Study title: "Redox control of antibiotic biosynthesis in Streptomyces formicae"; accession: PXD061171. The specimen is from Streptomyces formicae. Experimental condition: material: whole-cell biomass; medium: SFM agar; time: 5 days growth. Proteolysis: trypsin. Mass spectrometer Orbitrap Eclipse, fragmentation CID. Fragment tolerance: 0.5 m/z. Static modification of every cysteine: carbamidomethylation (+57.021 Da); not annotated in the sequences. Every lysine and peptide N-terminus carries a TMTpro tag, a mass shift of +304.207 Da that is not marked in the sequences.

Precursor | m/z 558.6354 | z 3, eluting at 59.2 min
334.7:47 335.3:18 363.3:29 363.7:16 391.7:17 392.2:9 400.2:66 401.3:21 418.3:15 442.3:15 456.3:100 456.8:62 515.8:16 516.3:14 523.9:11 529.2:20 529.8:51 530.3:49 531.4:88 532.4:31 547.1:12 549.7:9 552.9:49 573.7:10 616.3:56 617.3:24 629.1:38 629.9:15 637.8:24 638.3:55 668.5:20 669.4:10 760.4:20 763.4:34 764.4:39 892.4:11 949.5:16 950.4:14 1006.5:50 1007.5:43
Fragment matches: 334.7 (b3++) | 363.3 (b4++) | 391.7 (b5++) | 400.2 (y4) | 401.3 (y4 13C) | 418.3 (b1) | 456.3 (b6++) | 529.2 (y5) | 529.8 (b7++) | 531.4 (b2) | 532.4 (b2 13C) | 552.9 (prec-H2O+++) | 573.7 (b8++) | 616.3 (y6) | 617.3 (y6 13C) | 629.1 (y12++) | 638.3 (b9++) | 668.5 (b3) | 669.4 (b3 13C) | 763.4 (y7) | 892.4 (y8) | 949.5 (y9) | 1006.5 (y10)
Call: ILHGGEFSEPAGR (prob. 99%)
Mods: only the fixed ones
Molecular formula: C68[13C]7H117N19[15N]2O22
Theoretical neutral mass: 1672.8858 Da
Error: -0.8 ppm
Matched intensity: 69%
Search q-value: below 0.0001
Protein's organism: Streptomyces formicae
Observed mass: 1672.884 Da